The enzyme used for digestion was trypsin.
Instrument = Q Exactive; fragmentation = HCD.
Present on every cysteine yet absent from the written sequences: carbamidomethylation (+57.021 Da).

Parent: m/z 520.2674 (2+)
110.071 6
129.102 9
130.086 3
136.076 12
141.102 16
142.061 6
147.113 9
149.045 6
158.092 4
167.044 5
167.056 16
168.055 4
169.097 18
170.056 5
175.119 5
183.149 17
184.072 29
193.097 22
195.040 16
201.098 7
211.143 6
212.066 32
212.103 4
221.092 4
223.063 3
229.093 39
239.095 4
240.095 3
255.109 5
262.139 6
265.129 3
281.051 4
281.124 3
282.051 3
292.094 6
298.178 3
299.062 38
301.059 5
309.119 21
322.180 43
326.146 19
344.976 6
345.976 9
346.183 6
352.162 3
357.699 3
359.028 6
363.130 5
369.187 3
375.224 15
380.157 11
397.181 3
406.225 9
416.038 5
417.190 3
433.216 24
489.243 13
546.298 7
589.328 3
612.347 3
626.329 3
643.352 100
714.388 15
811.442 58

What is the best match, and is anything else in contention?
NNPAPISGGGR
Posterior probability: 0.99
Other candidates: none

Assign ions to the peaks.
643.352 [y7]; 811.442 [y9]; 322.180 [y7 2+]; 229.093 [b2]; 212.066 [b2-NH3]; 433.216 [y5]; 309.119 [b3-NH3]; 326.146 [b3]; 169.097 [int. PA]; 183.149 [int. PI-CO]; 141.102 [int. PA-CO]; 714.388 [y8]; 380.157 [b4-NH3]; 406.225 [y9 2+]; 546.298 [y6]; 201.098 [a2]; 211.143 [int. PI]; 346.183 [y4]; 175.119 [y1]; 158.092 [y1-NH3]; 212.103 [int. NP]; 357.699 [y8 2+]; 369.187 [a4]; 397.181 [b4]; 626.329 [y7-NH3]; 298.178 [int. PIS]

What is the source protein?
Fibrinogen beta chain (LOC106590856, A0A1S3QC25), residues 55 to 65.

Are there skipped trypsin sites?
None were missed.